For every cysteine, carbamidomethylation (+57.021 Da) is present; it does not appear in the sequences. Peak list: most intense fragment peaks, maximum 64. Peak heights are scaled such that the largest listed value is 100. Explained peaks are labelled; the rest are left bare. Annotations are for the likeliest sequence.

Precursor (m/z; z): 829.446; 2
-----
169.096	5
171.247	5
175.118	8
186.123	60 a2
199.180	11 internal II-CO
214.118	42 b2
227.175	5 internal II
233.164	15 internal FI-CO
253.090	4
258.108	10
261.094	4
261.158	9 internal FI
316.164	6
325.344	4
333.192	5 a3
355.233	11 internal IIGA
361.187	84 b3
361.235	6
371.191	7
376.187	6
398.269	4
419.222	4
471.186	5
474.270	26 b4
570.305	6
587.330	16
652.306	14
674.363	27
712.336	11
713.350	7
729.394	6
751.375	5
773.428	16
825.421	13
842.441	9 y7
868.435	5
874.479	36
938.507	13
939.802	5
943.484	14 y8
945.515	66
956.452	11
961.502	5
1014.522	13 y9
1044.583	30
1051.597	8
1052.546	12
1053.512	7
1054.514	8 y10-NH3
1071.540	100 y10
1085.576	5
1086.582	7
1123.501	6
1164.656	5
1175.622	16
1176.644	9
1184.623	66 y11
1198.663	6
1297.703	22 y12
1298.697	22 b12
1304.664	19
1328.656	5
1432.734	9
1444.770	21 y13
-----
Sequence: NVFIIGATNRPDIID, 99%
PTMs: none | Formula: C74H120N20O23 | Share of listed intensity explained: 53% | Bond coverage: 8 of 14 | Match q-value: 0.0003 | Organism: Homo sapiens | Precursor neutral mass: 1656.877 Da | Termini: one end was not made by the enzyme

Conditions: The sample was obtained from Homo sapiens. Sample conditions: material: retinal pigment epithelium, organelle-enriched fraction; clinical group: early AMD (Minnesota Grading System stage 2). The sample was digested using trypsin. Measurements were performed with Orbitrap Fusion Lumos as the instrument.